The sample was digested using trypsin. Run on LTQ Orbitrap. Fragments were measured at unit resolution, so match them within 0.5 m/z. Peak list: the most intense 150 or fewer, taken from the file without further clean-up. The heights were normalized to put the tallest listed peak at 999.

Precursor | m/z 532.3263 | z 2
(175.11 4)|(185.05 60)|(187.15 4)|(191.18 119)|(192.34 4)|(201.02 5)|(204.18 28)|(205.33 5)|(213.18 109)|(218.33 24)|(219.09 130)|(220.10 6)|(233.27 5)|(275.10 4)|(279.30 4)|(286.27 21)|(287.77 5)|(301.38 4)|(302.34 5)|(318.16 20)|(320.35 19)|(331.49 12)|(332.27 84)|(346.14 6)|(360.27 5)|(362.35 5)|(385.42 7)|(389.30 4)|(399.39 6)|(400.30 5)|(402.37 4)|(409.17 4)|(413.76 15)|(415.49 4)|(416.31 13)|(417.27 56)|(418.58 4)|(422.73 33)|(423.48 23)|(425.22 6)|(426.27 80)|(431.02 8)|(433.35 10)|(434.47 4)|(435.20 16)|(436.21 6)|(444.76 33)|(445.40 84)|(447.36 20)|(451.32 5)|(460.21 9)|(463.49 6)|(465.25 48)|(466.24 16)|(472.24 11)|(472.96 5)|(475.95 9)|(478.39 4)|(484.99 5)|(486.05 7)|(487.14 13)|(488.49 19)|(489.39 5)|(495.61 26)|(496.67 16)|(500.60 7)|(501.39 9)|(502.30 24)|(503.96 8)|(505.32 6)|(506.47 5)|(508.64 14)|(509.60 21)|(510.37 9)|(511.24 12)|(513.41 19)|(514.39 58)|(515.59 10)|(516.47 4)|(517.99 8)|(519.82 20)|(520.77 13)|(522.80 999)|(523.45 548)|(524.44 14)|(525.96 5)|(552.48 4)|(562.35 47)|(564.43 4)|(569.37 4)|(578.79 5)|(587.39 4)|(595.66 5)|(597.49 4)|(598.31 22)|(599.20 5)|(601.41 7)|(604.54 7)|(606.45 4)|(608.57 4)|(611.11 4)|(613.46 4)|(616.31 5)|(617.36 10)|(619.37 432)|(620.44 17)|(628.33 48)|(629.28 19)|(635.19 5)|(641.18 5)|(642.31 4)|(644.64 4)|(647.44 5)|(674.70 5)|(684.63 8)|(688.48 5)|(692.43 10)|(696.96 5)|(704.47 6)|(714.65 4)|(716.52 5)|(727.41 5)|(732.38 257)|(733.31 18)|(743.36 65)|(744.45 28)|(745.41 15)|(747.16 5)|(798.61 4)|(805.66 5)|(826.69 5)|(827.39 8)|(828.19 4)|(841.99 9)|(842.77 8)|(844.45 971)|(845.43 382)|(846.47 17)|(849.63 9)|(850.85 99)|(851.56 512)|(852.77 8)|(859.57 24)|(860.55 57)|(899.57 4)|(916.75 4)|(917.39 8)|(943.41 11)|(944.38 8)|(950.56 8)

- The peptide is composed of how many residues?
  It contains 10 residues.

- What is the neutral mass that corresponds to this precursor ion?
  It is 1062.638 Da, since (m/z − 1.00728) × 2 gives that value.

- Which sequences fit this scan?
  FALIISSKGK - very likely, 85%; or none of these - long shot, 15%

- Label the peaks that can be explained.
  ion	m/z
a2	191.18
y2	204.18
b2	219.09
y3 or b3	332.27
a4	417.27
b4	445.40
prec-H2O^2	523.45
y6	619.37
y6 M+1	620.44
b6-NH3	628.33
b6-NH3 M+1	629.28
b7 or y7	732.38
b8	860.55

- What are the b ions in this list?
  b2, b4 and b8.